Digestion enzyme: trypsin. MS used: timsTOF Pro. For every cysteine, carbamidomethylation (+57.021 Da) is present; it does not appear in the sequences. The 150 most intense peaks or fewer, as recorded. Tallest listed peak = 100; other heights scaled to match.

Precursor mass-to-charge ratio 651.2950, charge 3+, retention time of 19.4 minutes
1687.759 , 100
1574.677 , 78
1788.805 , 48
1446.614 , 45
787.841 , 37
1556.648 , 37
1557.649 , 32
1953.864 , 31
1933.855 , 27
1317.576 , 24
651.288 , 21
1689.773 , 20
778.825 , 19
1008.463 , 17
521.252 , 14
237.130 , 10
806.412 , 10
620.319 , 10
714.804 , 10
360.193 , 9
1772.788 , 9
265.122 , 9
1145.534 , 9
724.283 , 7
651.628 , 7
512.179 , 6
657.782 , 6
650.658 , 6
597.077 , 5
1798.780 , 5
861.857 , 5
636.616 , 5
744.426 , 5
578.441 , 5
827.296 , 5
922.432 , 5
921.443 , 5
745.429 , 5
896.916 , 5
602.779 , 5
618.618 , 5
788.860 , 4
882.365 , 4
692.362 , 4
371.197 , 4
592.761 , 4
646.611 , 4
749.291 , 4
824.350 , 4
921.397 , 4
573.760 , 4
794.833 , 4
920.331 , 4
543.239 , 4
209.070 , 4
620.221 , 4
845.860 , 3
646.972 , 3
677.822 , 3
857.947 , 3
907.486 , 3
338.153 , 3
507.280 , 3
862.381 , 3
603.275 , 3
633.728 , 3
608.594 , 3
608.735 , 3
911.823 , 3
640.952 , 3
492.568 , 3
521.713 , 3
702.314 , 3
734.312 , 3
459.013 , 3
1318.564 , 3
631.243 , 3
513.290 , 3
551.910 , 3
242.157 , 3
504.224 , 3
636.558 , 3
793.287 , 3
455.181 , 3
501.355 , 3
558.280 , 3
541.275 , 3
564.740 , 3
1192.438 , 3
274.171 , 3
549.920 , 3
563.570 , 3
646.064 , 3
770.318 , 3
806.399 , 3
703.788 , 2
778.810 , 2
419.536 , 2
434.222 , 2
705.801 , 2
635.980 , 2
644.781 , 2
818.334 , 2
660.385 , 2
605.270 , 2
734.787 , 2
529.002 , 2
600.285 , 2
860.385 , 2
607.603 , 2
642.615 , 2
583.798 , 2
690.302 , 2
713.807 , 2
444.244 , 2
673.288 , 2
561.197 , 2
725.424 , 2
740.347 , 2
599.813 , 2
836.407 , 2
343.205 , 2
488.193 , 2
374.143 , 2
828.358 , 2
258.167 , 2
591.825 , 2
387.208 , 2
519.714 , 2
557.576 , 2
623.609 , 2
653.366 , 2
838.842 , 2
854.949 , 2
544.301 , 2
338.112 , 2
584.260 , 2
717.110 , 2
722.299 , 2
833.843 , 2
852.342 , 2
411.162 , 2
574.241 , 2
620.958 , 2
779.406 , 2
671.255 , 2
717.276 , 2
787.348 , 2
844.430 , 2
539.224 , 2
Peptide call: YTIQEDGHSDWVSCVR
Conf.: near certain
Formula: C83H122N24O29S | Calculated monoisotopic mass: 1950.8530 Da | Precursor error: +5.2 ppm | Intensity explained: 52% | Bonds covered: 12 of 15
Peak identities: 1687.759 = y14, 1574.677 = y13, 1788.805 = y15, 1446.614 = y12, 787.841 = y13 2+, 1556.648 = y13-H2O, 1557.649 = y13-H2O 13C, 1317.576 = y11, 778.825 = y13-H2O 2+, 1008.463 = y8, 521.252 = y4, 620.319 = y5, 714.804 = y12-H2O 2+, 360.193 = b3-H2O, 265.122 = b2, 1145.534 = y9, 657.782 = b11-H2O 2+, 921.443 = y7, 371.197 = IQE internal, 592.761 = y10-H2O 2+, 504.224 = y4-NH3, 564.740 = b10-H2O 2+, 806.399 = y6, 434.222 = y3